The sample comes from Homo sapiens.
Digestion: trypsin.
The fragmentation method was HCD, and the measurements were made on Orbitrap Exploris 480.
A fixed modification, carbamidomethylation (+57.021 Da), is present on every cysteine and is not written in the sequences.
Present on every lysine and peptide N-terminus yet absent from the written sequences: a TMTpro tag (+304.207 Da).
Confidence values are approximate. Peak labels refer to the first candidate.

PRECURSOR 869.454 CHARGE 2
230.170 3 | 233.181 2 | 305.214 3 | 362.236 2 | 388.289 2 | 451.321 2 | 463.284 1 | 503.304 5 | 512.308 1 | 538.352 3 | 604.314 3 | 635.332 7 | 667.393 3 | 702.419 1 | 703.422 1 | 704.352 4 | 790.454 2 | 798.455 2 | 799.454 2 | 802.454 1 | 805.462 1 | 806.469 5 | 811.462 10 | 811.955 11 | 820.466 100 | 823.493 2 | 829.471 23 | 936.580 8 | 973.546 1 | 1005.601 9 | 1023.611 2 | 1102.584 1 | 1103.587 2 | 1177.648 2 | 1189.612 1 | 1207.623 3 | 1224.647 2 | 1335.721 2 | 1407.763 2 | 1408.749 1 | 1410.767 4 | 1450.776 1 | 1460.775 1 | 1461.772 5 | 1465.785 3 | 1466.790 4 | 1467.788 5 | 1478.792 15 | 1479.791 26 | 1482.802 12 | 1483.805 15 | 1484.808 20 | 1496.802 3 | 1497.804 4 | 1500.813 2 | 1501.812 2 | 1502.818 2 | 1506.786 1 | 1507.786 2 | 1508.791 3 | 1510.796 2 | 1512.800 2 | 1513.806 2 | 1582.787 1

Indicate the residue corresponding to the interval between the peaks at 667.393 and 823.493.
Difference 156.100, in line with arginine (R) (residue mass 156.101).

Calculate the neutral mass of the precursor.
Using (m/z − 1.00728) × 2, the mass is 1736.893 Da.

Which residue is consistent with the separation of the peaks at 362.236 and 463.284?
The spacing of 101.048 matches threonine (T), whose residue mass is 101.048.

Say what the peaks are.
305.214  cleaved tag
362.236  b1
451.321  y1
463.284  b2
503.304  y6-H3PO4(2+)
538.352  y2
635.332  b4
667.393  y3
704.352  b5-H3PO4
806.469  y4-NH3
820.466  precursor-H3PO4(2+)
823.493  y4
936.580  y5
973.546  b7-H3PO4
1005.601  y6-H3PO4
1102.584  b8-H3PO4
1103.587  y6
1177.648  y8-H3PO4
1189.612  b9-H3PO4

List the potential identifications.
{"GTGDS(+79.97)LRESK": "99%"}

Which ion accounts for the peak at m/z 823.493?
At m/z 823.493 the ion is y4, which denotes the last 4 residues (RESK), charge 1+.